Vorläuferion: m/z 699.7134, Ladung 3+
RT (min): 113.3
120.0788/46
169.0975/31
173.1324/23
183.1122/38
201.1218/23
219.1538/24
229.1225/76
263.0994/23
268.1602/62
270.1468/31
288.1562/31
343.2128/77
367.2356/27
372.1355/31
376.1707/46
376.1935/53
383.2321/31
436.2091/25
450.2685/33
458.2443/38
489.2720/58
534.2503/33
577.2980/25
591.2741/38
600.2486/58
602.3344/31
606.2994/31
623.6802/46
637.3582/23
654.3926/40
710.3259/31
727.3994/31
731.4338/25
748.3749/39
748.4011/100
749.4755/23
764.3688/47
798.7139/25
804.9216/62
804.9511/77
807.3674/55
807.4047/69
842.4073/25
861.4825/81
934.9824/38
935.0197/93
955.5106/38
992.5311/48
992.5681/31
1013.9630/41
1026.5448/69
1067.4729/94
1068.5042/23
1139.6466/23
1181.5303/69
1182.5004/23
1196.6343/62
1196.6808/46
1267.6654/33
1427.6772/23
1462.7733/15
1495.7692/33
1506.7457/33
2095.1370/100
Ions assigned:
727.3994	y(6)
955.5106	y(8) +LD
1026.5448	y(9) +A
1139.6466	y(10) +L
1196.6343	y(11) +G
1267.6654	y(12) +A
1495.7692	y(14) +NN
748.4011	y(14)++
804.9216	y(15)++ +I
861.4825	y(16)++ +L
935.0197	y(17)++ +F
623.6802	y(17)+++
992.5311	y(18)++ +D
229.1225	b(2) +ID
376.1935	b(3) +F
489.2720	b(4) +L
201.1218	a(2)
120.0788	immonium F
Candidates:
- IDFLINNAGLALDKYSTTK, secure, 99%
Modifications: none
Theoretical neutral mass: 2096.1154 Da
Explained intensity: 35%
Backbone bonds with an ion: 11 of 18
Species: Fasciola hepatica
Neutral mass: 2096.118 Da

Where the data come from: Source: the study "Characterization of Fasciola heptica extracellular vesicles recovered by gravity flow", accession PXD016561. Taxonomy: Fasciola hepatica. Sample conditions: material: extracellular vesicles from excretory-secretory products; time: adult stage, 5 h culture; extract: gravity flow dialysis isolation. Enzyme: trypsin.